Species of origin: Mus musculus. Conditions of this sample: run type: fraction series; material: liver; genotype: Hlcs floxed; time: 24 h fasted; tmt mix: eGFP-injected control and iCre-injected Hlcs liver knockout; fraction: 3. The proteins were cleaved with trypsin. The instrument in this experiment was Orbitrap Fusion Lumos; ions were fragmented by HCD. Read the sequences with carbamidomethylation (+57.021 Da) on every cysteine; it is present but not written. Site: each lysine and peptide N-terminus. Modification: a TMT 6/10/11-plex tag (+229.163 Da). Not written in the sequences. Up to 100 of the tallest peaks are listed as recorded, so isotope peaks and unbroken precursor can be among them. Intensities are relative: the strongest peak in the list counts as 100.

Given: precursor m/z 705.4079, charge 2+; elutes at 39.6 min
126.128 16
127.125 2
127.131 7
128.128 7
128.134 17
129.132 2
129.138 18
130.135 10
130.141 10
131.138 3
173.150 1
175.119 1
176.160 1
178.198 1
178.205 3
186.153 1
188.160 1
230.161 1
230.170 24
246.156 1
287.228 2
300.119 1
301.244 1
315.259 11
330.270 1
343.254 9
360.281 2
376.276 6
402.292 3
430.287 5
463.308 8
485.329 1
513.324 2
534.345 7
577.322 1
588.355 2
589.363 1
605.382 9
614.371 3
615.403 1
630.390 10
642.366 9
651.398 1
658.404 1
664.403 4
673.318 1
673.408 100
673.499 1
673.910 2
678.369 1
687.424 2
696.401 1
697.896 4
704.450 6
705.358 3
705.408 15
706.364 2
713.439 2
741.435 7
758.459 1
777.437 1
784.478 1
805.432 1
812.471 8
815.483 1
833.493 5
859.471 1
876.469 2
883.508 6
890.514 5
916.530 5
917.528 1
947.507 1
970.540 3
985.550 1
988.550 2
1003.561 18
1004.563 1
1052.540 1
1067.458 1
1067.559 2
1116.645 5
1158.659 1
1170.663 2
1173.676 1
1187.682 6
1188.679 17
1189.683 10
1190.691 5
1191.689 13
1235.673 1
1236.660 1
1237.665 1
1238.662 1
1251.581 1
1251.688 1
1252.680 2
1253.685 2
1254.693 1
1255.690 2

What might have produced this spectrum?
1. ISM[+15.9949]EVAASK	99%

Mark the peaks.
376.276 [y1]; 463.308 [y2]; 534.345 [y3]; 605.382 [y4]; 833.493 [y6]; 1067.559 [y8]; 343.254 [b1]; 430.287 [b2]; 577.322 [b3]; 805.432 [b5]; 876.469 [b6]; 947.507 [b7]; 588.355 [y4-NH3]; 687.424 [y5-NH3]; 815.483 [y6-H2O]; 916.530 [y7-CH4SO]; 1003.561 [y8-CH4SO]; 513.324 [b3-CH4SO]; 642.366 [b4-CH4SO]; 741.435 [b5-CH4SO]; 812.471 [b6-CH4SO]; 883.508 [b7-CH4SO]; 970.540 [b8-CH4SO]; 315.259 [a1]; 402.292 [a2]; 777.437 [a5]; 673.408 [parent-CH4SO 2+]; 696.401 [parent-H2O 2+]; 705.408 [parent 2+]; 230.170 [whole tag]; 126.128 [reporter]; 127.125 [reporter]; 127.131 [reporter]; 128.128 [reporter]; 128.134 [reporter]; 129.132 [reporter]; 129.138 [reporter]; 130.135 [reporter]; 130.141 [reporter]; 131.138 [reporter]; 589.363 [y4-NH3 iso1]; 673.910 [parent-CH4SO 2+ iso1]; 917.528 [y7-CH4SO iso1]; 1004.563 [y8-CH4SO iso1]

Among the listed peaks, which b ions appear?
b1, b2, b3, b5, b6 and b7.

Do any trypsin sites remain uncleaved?
Count: 0.

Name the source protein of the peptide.
1-acyl-sn-glycerol-3-phosphate acyltransferase gamma (Agpat3, Q9D517), residues 187 to 195.